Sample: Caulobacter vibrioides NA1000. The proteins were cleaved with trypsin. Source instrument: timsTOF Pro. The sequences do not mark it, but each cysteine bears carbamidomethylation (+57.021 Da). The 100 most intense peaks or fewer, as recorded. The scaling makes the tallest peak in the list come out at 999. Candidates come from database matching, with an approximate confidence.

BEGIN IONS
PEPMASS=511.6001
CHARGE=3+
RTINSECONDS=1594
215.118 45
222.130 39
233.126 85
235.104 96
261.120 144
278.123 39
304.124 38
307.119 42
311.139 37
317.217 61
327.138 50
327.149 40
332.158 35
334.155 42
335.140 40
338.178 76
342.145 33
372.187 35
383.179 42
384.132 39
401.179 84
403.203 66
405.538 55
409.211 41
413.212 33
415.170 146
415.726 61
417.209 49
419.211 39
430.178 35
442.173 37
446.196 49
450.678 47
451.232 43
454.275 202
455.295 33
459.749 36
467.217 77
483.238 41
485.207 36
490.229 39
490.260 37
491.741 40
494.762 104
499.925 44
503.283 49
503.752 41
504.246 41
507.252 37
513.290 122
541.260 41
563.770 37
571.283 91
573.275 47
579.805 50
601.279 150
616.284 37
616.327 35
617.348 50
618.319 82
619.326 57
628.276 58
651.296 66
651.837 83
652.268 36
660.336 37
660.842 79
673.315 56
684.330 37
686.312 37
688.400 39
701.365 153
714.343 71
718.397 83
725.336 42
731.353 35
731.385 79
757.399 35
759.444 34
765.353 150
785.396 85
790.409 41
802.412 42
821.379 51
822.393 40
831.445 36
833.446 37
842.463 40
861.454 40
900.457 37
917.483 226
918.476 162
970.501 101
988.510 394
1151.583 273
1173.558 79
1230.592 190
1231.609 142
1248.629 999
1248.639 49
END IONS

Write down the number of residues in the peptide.
Length: 14 residues.

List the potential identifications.
1. VNAPYASLNYHVGK: 98%

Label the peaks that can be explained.
int APY 332.158; int NYH 415.170; y(7)²⁺ 415.726; y(9)²⁺ 494.762; y(12)-NH3²⁺ 651.837; y(12)²⁺ 660.336; b(7)-NH3 686.312; y(8)-NH3 900.457; y(8) 917.483; y(9)-H2O 970.501; y(9) 988.510; y(10) 1151.583; b(11) 1230.592; y(11) 1248.639

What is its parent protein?
TonB-dependent receptor (B7Z12_03615, A0A258DCD4), residues 509 to 522.

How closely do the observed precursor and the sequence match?
Taking 511.6001 as the calculated m/z, the error equals +0.1 ppm.